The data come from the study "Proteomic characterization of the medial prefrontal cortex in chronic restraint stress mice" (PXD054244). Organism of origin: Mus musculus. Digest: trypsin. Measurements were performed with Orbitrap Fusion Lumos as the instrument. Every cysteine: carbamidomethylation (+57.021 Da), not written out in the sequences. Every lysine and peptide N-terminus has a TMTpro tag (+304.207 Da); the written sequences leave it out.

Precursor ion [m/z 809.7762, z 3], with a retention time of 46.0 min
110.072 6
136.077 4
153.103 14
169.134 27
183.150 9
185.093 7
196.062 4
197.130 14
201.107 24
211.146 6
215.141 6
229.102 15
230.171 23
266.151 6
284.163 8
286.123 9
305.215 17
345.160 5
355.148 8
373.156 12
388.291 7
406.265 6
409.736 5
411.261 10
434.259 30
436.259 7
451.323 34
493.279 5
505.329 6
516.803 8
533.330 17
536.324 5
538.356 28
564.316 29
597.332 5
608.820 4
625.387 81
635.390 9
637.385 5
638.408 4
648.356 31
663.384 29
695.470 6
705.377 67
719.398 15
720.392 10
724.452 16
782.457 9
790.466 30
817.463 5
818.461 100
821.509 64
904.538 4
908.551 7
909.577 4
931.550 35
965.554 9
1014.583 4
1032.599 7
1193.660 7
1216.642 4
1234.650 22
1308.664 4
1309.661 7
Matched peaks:
m/z 451.323: y1
m/z 538.356: y2
m/z 625.387: y3
m/z 724.452: y4
m/z 821.509: y5
m/z 411.261: y5(2+)
m/z 908.551: y6
m/z 965.554: y7
m/z 1193.660: y9
m/z 597.332: y9(2+)
m/z 434.259: b1
m/z 533.330: b2
m/z 648.356: b3
m/z 705.377: b4
m/z 818.461: b5
m/z 931.550: b6
m/z 1032.599: b7
m/z 1234.650: b9
m/z 1014.583: b7-H2O
m/z 1216.642: b9-H2O
m/z 406.265: a1
m/z 505.329: a2
m/z 790.466: a5
m/z 169.134: internal-PV-CO
m/z 185.093: internal-SP
m/z 197.130: internal-PV
m/z 201.107: internal-PM-CO
m/z 215.141: internal-LT
m/z 229.102: internal-PM
m/z 266.151: internal-SPV-H2O
m/z 284.163: internal-SPV
m/z 286.123: internal-PMG
m/z 373.156: internal-PMGS
m/z 305.215: intact tag
Putative peptide: EVDGLLTSDPMGSPVSSK
Assignment confidence: 99%
Mods: only the fixed ones | Calculated mass: 2426.2860 Da | Matched intensity: 75% | Cleavages seen: 15 of 17 | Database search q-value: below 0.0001 | Protein: Ataxin-2-like protein (Atxn2l, Q7TQH0) | Protein positions: 585-602 | Protein's organism: Mus musculus | Observed mass: 2426.307 Da | Stretches of unproven order: S8-D9, P10-M11